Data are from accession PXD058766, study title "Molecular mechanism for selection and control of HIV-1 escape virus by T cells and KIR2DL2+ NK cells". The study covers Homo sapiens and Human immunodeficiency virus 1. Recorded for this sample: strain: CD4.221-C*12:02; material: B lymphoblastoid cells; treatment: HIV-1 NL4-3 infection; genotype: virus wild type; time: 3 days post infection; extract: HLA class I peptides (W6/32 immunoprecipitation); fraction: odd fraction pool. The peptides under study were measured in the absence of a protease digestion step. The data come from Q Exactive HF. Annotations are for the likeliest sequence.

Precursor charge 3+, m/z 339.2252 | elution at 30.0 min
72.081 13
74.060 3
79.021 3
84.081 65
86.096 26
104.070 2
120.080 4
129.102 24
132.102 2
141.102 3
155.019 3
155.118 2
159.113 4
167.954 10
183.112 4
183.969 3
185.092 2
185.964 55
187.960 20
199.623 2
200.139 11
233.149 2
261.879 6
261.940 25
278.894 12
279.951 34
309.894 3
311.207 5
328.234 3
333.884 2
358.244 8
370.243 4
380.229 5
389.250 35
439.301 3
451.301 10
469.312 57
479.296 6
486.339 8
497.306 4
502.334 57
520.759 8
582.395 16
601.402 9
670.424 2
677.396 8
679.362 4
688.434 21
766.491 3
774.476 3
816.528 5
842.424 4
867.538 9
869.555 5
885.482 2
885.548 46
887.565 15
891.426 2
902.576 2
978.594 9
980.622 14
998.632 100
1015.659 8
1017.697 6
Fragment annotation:
* 132.102 = y1
* 233.149 = y2
* 389.250 = y3
* 502.334 = y4
* 601.402 = y5
* 688.434 = y6
* 816.528 = y7
* 887.565 = y8
* 200.139 = b2
* 328.234 = b3
* 670.424 = y6-H2O
* 869.555 = y8-H2O
* 183.112 = b2-NH3
* 311.207 = b3-NH3
* 199.623 = b4-NH3++
* 497.306 = b5-NH3
* 766.491 = b7-NH3
* 867.538 = b8-NH3
* 1015.659 = parent
* 72.081 = imm(V)
* 74.060 = imm(T)
* 84.081 = imm(K-NH3)
* 86.096 = imm(L/I)
Likeliest peptide: KAKSVIRTL [0.99]
Formula: C45H86N14O12; Calculated mass: 1014.6550 Da; Mass error: -1.2 ppm; Share of listed intensity explained: 36%; Bonds covered: 8 of 8; Source protein: Protein Hook homolog 3 (HOOK3, Q86VS8); Species: Homo sapiens; Precursor neutral mass: 1014.654 Da; Residues the ladder does not order: none